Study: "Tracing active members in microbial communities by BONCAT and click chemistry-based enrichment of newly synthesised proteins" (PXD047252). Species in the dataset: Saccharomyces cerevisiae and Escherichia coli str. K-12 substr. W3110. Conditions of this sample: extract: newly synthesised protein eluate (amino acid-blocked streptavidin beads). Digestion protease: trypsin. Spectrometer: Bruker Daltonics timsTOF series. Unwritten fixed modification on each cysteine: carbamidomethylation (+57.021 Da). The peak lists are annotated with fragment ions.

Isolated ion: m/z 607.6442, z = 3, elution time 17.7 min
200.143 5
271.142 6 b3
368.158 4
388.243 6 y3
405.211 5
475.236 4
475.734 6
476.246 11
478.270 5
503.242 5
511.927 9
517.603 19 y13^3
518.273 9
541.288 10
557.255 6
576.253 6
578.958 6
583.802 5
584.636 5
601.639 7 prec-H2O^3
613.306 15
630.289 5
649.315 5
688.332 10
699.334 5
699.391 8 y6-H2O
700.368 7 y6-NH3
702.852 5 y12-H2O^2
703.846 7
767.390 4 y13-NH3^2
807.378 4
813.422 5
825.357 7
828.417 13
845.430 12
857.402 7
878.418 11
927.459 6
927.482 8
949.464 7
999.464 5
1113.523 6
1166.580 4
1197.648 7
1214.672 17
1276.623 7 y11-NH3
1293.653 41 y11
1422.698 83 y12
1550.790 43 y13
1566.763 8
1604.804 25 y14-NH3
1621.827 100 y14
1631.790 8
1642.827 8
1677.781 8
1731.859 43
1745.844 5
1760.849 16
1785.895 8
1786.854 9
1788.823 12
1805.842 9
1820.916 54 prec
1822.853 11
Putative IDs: {"AQAKEQGYVETLDGRR": 0.90}
PTMs: none
Theoretical neutral mass: 1819.9177 Da
Share of listed intensity explained: 50%
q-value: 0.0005
Protein: DNA polymerase I (polA, P00582)
Precursor neutral mass: 1819.911 Da
Order not shown by the fragments: A1-Q2, Q6-D13, G14-R16
Probably mixed in: EQGLHFYAAGHHATER (3+, m/z 608.62): y3 405.21, y4 476.25, y5 613.31, y8 878.42, y9 949.46, y14 1566.76